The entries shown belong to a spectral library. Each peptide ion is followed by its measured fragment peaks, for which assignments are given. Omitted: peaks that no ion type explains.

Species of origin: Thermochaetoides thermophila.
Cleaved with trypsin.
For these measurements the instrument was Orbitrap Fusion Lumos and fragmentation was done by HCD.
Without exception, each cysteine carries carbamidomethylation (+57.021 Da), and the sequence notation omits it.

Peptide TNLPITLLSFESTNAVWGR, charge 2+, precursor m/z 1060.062
#1 183.149: 19 (internal-LP-CO)
#2 198.087: 4 (b2-H2O)
#3 211.144: 13 (internal-LP)
#4 215.139: 8 (internal-IT)
#5 216.098: 62 (b2)
#6 228.133: 5 (internal-NL)
#7 232.140: 14 (y2)
#8 294.181: 20 (internal-PIT-H2O)
#9 312.191: 28 (internal-PIT)
#10 329.182: 15 (b3)
#11 418.219: 23 (y3)
#12 425.275: 22 (internal-LPIT)
#13 426.236: 6 (b4)
#14 517.289: 6 (y4)
#15 538.360: 7 (internal-PITLL)
#16 640.365: 9 (b6)
#17 702.369: 6 (y6)
#18 753.447: 10 (b7)
#19 803.416: 12 (y7)
#20 890.447: 30 (y8)
#21 1019.489: 30 (y9)
#22 1166.557: 39 (y10)
#23 1236.571: 5 (y11-NH3)
#24 1253.589: 100 (y11)
#25 1366.674: 64 (y12)
#26 1479.757: 26 (y13)
#27 1480.759: 26 (y13 isotope)
#28 1580.804: 32 (y14)
#29 1581.804: 36 (y14 isotope)
#30 1693.891: 10 (y15)
#31 1790.940: 31 (y16)
#32 1791.946: 38 (y16 isotope)
Reliability: almost certain